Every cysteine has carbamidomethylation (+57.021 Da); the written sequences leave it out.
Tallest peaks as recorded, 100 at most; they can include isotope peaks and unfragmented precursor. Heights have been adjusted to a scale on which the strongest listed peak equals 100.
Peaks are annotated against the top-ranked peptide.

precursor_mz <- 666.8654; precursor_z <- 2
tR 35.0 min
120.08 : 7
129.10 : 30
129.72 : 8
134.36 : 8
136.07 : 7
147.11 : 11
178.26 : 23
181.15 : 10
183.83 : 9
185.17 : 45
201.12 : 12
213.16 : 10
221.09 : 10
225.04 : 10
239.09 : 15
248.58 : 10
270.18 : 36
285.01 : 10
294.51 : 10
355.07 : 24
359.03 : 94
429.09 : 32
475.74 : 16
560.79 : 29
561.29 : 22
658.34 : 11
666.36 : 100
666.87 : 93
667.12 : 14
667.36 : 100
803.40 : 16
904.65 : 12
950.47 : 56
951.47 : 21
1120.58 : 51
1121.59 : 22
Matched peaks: 147.11 = y1 +K, 803.40 = y6, 950.47 = y7 +F, 475.74 = y7^2+, 1120.58 = y9 +GI, 560.79 = y9^2+, 213.16 = b2 +LV, 270.18 = b3 +G, 129.10 = y1-H2O, 185.17 = a2, 666.87 = p^2+, 120.08 = Imm-F, 561.29 = y9^2+ iso1, 667.36 = p^2+ iso1, 951.47 = y7 iso1, 1121.59 = y9 iso1
Peptide call: LVGIFENQERK 0.99
Matched intensity: 57%; Residues the ladder does not order: L1-V2, E6-R10

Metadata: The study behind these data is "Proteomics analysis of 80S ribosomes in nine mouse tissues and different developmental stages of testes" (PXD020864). Source organism: Mus musculus. Sample details: material: brain; time: adult; extract: 80S ribosome (monosome) proteins. Proteolytic enzyme: trypsin. The fragmentation method was HCD, and the measurements were made on Orbitrap Fusion Lumos.